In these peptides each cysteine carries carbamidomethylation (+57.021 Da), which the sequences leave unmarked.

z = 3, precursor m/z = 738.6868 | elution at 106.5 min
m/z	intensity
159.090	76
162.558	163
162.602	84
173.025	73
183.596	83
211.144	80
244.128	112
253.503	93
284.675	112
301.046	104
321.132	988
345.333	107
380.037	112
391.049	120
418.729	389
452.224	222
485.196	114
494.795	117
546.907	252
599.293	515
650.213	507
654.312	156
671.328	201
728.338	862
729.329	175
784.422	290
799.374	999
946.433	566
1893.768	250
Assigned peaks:
- y6+, 799.374
- y5+, 728.338
- y7+, 946.433
- y4+, 599.293
- b7+, 784.422
- y3+, 452.224
- b6+, 671.328
- b6-NH3+, 654.312
- b2+, 244.128
Hits:
- KDELNAISGPNEFAEFYNR: 0.90
Chemical formula: C98H144N26O33 | Calculated monoisotopic mass: 2213.0389 Da | Precursor mass error: -0.2 ppm | Explained intensity: 50% | Neutral mass: 2213.039 Da

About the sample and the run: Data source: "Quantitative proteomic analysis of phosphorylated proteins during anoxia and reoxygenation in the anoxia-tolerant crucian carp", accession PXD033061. Sampled organism(s): Carassius carassius. Recorded for this sample: material: brain; extract: phosphopeptides (TiO2 enrichment). Cleaved with trypsin. Data acquired on Q Exactive.